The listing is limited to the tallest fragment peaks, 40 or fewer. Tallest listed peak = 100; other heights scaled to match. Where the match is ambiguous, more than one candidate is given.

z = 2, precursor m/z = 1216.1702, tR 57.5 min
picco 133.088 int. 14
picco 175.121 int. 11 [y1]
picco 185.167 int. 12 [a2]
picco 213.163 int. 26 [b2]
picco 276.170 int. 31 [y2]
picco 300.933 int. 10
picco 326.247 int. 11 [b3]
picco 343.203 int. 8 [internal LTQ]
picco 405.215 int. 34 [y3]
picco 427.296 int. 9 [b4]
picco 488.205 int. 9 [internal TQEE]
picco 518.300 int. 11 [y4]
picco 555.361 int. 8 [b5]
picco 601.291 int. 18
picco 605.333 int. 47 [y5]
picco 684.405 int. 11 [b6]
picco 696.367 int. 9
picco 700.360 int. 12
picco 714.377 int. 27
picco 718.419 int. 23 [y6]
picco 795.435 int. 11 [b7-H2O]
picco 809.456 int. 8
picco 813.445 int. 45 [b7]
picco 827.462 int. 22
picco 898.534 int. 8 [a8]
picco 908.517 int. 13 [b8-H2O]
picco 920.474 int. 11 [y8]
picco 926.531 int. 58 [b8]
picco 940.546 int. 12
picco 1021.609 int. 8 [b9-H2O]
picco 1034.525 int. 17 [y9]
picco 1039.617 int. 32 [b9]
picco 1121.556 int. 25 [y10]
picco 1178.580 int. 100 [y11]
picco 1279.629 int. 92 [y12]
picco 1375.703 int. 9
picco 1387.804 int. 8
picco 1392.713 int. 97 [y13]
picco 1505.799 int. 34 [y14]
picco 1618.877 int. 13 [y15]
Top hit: IVLTQEELILTGSNSDISIETR (99%)
Modifications: none
Elemental formula: C104H179N27O39
Error: +16.6 ppm
Cleavages seen: 19 of 21
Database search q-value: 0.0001
Neutral mass: 2430.326 Da
Order not shown by the fragments: I1-V2, S15-D16

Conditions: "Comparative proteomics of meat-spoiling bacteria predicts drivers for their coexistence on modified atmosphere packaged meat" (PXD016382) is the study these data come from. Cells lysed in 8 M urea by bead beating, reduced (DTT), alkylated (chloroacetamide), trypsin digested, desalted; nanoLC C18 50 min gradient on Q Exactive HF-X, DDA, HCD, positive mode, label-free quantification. Sample conditions: material: bacterial cells; medium: meat simulation medium; time: exponential growth phase. The digesting enzyme was trypsin. The measurements used Q Exactive HF-X as the mass spectrometer and HCD for fragmentation.